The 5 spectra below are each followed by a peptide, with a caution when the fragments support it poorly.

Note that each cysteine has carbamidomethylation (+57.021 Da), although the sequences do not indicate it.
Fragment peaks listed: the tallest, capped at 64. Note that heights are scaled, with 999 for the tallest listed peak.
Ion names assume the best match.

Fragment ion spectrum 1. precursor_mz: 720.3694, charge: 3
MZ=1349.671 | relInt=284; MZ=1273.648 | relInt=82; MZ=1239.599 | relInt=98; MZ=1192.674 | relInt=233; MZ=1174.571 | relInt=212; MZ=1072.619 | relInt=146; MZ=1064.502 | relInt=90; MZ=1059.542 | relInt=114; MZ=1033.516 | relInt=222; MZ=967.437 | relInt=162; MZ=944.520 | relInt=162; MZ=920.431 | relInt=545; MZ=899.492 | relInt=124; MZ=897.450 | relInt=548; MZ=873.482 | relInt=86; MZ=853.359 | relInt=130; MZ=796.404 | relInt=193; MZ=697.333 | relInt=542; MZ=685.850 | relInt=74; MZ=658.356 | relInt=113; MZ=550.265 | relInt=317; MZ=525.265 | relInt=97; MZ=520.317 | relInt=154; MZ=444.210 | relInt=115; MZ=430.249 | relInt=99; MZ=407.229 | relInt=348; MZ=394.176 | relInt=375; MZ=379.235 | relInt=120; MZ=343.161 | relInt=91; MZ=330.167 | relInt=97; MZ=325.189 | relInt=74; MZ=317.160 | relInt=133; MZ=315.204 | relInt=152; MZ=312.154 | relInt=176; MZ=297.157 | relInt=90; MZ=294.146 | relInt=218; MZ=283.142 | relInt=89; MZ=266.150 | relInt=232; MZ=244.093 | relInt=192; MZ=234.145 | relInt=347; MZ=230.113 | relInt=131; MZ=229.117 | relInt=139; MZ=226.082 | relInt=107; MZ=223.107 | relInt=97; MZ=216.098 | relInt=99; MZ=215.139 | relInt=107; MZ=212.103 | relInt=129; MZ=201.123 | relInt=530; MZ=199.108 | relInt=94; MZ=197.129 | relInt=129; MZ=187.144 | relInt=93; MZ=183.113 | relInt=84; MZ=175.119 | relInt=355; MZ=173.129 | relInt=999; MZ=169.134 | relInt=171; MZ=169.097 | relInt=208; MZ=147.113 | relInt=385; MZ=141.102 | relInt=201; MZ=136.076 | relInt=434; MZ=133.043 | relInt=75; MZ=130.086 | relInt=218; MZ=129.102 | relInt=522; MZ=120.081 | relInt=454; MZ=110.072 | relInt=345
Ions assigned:
| m/z | ion |
|---|---|
| 147.113 | y1 |
| 315.204 | y3 |
| 658.356 | y6 |
| 899.492 | y8 |
| 1192.674 | y11 |
| 212.103 | b2 |
| 967.437 | b8 |
| 1064.502 | b9 |
| 129.102 | y1-H2O |
| 130.086 | y1-NH3 |
| 201.123 | y2-NH3 |
| 685.850 | b12-H2O^2 |
| 297.157 | QPA internal |
| 325.189 | PNL internal |
| 110.072 | immonium H |
| 120.081 | immonium F |
Suggested sequence: NPM[Oxidation]FHPNLPPVQITNQPAK
Probability correct: 50%

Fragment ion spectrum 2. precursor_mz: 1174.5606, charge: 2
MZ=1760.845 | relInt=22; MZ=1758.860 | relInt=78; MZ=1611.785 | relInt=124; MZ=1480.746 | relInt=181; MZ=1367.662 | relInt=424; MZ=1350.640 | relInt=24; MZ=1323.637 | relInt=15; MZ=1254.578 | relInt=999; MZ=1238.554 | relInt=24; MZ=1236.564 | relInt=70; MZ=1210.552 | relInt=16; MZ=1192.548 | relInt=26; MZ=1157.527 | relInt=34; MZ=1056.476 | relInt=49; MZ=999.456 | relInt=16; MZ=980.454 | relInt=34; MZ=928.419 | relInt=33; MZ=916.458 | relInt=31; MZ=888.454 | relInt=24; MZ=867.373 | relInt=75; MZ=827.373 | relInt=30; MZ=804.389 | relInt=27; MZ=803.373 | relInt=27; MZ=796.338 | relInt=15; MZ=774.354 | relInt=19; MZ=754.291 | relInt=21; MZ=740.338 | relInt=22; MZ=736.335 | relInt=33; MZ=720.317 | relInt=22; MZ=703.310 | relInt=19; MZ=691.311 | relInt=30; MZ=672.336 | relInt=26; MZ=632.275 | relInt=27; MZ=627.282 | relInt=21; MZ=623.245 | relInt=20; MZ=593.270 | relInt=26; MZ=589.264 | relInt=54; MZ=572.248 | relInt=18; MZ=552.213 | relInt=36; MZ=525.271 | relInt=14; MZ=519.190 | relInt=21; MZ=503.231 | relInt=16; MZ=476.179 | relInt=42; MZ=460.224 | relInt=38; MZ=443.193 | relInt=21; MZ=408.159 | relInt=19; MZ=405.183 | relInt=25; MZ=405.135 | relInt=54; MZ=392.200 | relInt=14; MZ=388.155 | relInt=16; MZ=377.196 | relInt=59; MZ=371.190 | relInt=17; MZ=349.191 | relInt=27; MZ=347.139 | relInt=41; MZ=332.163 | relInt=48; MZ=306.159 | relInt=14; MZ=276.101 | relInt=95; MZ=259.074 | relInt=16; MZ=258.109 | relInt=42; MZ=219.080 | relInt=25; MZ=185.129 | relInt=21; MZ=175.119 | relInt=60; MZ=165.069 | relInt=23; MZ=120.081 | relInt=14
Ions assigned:
| m/z | ion |
|---|---|
| 175.119 | y1 |
| 306.159 | y2 |
| 377.196 | y3 |
| 593.270 | y5 |
| 740.338 | y6 |
| 827.373 | y7 |
| 928.419 | y8 |
| 999.456 | y9 |
| 1056.476 | y10 |
| 1157.527 | y11 |
| 1254.578 | y12 |
| 1367.662 | y13 |
| 1480.746 | y14 |
| 1611.785 | y15 |
| 1758.860 | y16 |
| 185.129 | b2 |
| 332.163 | b3 |
| 460.224 | b4 |
| 589.264 | b5 |
| 736.335 | b6 |
| 867.373 | b7 |
| 980.454 | b8 |
| 1236.564 | y12-H2O |
| 1350.640 | y13-NH3 |
| 443.193 | b4-NH3 |
| 672.336 | b6-CH4SO |
| 803.373 | b7-CH4SO |
| 916.458 | b8-CH4SO |
| 219.080 | AM[Oxidation] internal |
| 258.109 | QE internal |
| 276.101 | M[Oxidation]Q internal |
| 347.139 | AM[Oxidation]Q internal |
| 392.200 | FMI internal |
| 408.159 | EFM internal |
| 476.179 | AM[Oxidation]QE internal |
| 552.213 | M[Oxidation]QEF internal |
| 120.081 | immonium F |
Suggested sequence: LAM[Oxidation]QEFMILPTGATSFSEAMR with an M+1 precursor
Probability correct: 99%

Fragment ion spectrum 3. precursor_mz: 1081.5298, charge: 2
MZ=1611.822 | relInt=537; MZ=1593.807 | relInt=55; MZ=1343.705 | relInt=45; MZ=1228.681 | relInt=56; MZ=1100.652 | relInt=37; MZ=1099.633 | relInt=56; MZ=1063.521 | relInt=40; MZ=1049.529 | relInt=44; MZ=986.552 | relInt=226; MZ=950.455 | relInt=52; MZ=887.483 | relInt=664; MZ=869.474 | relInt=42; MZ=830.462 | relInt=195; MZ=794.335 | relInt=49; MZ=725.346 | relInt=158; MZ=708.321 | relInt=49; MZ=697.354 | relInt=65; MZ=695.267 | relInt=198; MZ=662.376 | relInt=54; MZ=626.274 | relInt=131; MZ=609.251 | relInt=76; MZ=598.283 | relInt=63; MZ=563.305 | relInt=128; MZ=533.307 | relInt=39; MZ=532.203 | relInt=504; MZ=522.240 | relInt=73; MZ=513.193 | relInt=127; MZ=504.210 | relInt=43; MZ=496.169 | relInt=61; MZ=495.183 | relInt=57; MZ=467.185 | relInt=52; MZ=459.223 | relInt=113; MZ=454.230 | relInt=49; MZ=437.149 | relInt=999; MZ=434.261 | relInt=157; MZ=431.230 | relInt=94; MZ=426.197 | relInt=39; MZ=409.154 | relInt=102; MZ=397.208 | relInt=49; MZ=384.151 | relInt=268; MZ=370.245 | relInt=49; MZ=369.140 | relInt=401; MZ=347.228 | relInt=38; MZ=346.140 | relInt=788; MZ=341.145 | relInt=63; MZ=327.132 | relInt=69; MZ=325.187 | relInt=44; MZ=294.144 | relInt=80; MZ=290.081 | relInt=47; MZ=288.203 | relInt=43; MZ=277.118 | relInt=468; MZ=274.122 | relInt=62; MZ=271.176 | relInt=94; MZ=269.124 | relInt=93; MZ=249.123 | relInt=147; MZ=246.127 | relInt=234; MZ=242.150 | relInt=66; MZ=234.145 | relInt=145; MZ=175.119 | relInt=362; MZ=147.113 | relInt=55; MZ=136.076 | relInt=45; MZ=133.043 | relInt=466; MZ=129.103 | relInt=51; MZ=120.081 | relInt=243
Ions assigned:
| m/z | ion |
|---|---|
| 147.113 | y1 |
| 234.145 | y2 |
| 347.228 | y3 |
| 434.261 | y4 |
| 563.305 | y5 |
| 662.376 | y6 |
| 830.462 | y8 |
| 887.483 | y9 |
| 986.552 | y10 |
| 1099.633 | y11 |
| 1228.681 | y12 |
| 1343.705 | y13 |
| 1611.822 | y16 |
| 277.118 | b2 |
| 437.149 | b3 |
| 129.103 | y1-H2O |
| 869.474 | y9-H2O |
| 1593.807 | y16-H2O |
| 249.123 | a2 |
| 409.154 | a3 |
| 246.127 | CI-CO internal |
| 269.124 | PGN internal |
| 274.122 | CI internal |
| 290.081 | EC internal |
| 325.187 | VGPA internal |
| 384.151 | PGND internal |
| 397.208 | PAVE internal |
| 513.193 | PGNDE internal |
| 626.274 | PGNDEL internal |
| 120.081 | immonium F |
| 133.043 | immonium C(cam) |
Suggested sequence: FECIPGNDELVGPAVESISK with an M+1 precursor
Probability correct: 99%

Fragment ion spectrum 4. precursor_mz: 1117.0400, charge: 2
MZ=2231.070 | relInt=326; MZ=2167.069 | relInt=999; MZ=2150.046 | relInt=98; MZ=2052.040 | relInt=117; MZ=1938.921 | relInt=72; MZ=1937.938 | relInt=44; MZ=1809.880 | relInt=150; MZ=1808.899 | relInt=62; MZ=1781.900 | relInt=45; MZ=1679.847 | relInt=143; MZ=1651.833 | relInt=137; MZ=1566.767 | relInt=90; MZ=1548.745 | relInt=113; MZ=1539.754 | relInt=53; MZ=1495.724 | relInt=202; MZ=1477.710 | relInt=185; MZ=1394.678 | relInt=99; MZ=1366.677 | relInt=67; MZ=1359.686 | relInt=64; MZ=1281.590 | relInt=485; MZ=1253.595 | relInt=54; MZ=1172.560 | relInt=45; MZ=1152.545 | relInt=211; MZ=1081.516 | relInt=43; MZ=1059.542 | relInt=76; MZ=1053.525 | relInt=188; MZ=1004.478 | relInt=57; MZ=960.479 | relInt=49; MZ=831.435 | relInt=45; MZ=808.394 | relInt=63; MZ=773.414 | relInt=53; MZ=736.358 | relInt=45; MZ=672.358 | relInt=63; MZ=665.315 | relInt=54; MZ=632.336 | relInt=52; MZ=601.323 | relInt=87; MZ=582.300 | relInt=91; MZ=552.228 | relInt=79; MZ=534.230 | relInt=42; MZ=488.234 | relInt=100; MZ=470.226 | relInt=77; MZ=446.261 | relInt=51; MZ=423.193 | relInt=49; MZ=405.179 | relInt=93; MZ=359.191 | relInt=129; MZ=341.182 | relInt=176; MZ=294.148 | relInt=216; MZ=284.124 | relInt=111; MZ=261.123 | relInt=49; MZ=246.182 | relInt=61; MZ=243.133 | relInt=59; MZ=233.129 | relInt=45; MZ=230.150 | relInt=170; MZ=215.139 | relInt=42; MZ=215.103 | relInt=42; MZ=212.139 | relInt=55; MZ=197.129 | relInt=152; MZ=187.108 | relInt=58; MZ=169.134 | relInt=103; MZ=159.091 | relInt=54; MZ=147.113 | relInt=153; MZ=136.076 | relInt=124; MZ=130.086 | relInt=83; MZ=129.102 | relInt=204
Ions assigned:
| m/z | ion |
|---|---|
| 147.113 | y1 |
| 294.148 | y2 |
| 423.193 | y3 |
| 552.228 | y4 |
| 665.315 | y5 |
| 736.358 | y6 |
| 632.336 | y11^2 |
| 215.103 | b2 |
| 582.300 | b5 |
| 808.394 | b7 |
| 1081.516 | b9 |
| 1152.545 | b10 |
| 1281.590 | b11 |
| 1394.678 | b12 |
| 1495.724 | b13 |
| 1566.767 | b14 |
| 1679.847 | b15 |
| 1808.899 | b16 |
| 1937.938 | b17 |
| 129.102 | y1-H2O |
| 130.086 | y1-NH3 |
| 230.150 | y2-CH4SO |
| 359.191 | y3-CH4SO |
| 405.179 | y3-H2O |
| 488.234 | y4-CH4SO |
| 534.230 | y4-H2O |
| 601.323 | y5-CH4SO |
| 672.358 | y6-CH4SO |
| 1359.686 | y12-CH4SO |
| 2052.040 | y18-CH4SO |
| 1477.710 | b13-H2O |
| 1548.745 | b14-H2O |
| 831.435 | b15-H2O^2 |
| 960.479 | b17-H2O^2 |
| 187.108 | a2 |
| 1053.525 | a9 |
| 1253.595 | a11 |
| 1366.677 | a12 |
| 2231.070 | precursor |
Suggested sequence: DVNPRPECLAEITALEEM[Oxidation]K with an M+2 precursor
Probability correct: 99%

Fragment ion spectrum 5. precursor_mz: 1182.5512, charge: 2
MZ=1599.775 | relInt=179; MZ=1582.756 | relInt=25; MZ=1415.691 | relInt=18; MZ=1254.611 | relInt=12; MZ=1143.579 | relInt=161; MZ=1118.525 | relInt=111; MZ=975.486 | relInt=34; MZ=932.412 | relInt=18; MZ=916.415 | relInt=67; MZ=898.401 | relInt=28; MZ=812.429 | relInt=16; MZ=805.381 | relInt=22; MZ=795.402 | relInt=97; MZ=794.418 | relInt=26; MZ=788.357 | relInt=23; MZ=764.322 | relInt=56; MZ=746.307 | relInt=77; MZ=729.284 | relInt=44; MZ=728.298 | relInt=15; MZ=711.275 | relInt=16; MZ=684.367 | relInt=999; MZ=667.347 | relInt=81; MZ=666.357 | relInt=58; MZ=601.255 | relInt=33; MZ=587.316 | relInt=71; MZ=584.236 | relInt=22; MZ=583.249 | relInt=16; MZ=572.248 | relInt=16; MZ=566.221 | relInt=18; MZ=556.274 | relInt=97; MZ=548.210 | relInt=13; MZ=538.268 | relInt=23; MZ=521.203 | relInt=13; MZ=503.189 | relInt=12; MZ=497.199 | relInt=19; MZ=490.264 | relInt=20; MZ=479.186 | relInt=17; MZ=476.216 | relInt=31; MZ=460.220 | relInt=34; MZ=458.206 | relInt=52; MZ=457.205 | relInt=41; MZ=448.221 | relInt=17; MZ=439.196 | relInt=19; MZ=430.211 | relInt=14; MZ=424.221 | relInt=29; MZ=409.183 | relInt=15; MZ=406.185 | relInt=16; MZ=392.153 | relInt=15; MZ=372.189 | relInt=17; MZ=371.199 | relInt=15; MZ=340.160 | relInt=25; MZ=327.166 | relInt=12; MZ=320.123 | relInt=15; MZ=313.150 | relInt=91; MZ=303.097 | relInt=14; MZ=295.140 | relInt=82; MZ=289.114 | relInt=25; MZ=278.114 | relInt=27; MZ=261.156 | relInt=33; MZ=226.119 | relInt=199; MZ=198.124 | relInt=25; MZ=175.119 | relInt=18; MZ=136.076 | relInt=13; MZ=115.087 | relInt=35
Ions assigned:
| m/z | ion |
|---|---|
| 261.156 | y2 |
| 490.264 | y4 |
| 587.316 | y5 |
| 684.367 | y6 |
| 812.429 | y7 |
| 975.486 | y8 |
| 1143.579 | y10 |
| 1415.691 | y13 |
| 1599.775 | y15 |
| 289.114 | b3 |
| 601.255 | b6 |
| 764.322 | b7 |
| 372.189 | y3-NH3 |
| 666.357 | y6-H2O |
| 667.347 | y6-NH3 |
| 794.418 | y7-H2O |
| 795.402 | y7-NH3 |
| 1254.611 | y11-NH3 |
| 1582.756 | y15-NH3 |
| 497.199 | b5-NH3 |
| 583.249 | b6-H2O |
| 584.236 | b6-NH3 |
| 746.307 | b7-H2O |
| 198.124 | PQ-CO internal |
| 226.119 | PQ internal |
| 295.140 | PQS-H2O internal |
| 313.150 | PQS internal |
| 327.166 | PTQ internal |
| 340.160 | NPQ internal |
| 424.221 | QPPT internal |
| 457.205 | PSGSQ internal |
| 460.220 | QPAY internal |
| 476.216 | PQSY internal |
| 136.076 | immonium Y |
Suggested sequence: SSNPQSYPSGSQPAYQPPTQNK with an M+1 precursor
Probability correct: 99%

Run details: Organisms in this study: Spodoptera frugiperda and Trichoplusia ni. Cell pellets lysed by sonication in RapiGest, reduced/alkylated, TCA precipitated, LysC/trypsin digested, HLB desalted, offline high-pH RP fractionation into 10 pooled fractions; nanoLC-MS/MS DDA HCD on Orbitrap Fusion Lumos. Digestion enzyme: trypsin. Fragments with a clear isotope pattern were recalculated as singly charged ions.